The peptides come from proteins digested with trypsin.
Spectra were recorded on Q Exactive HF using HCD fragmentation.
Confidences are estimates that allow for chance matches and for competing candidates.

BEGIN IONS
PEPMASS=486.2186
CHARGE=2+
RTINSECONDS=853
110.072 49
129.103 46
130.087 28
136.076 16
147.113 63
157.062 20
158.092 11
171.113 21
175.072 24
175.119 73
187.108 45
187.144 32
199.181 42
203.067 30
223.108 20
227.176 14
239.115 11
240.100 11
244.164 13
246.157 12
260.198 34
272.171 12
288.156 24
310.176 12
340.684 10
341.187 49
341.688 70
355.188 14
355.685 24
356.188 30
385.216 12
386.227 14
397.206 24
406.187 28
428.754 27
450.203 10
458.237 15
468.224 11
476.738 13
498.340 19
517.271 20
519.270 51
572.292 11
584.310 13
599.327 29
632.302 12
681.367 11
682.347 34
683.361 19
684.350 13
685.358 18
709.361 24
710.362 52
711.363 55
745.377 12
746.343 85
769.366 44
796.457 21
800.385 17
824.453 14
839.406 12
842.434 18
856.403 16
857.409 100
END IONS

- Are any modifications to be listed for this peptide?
  Yes, the following: carbamidomethylation on C6.

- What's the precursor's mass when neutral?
  Take the m/z, subtract 1.00728, multiply what remains by 2, and you get 970.423 Da.

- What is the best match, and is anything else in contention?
  SDSYIC[Carbamidomethyl]AR
P(correct): 99%

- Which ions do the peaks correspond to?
  y1 (175.119) | y4 (519.270) | y6 (769.366) | b2 (203.067) | y3 (406.187) | a2 (175.072) | Y immonium (136.076) | y2 (246.157) | y1-NH3 (158.092)

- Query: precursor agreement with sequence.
  The m/z should be 486.2162 in theory, so the error is +5.0 ppm.

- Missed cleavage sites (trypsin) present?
  None were missed.